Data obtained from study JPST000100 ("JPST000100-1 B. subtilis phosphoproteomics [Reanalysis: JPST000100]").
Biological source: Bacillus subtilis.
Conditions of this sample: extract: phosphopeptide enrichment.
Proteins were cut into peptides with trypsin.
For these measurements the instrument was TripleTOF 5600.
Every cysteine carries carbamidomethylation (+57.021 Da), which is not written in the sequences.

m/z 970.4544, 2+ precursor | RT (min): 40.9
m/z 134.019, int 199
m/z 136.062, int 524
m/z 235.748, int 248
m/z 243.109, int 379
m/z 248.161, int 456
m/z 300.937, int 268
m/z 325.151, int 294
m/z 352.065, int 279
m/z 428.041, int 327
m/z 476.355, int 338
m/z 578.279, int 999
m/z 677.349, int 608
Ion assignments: internal-NQ = 243.109, y2 = 248.161, b3-H2O = 325.151, y5 = 578.279, y6 = 677.349
First choice: EVNQEVQS(+79.97)GLVVTDNTK (60%)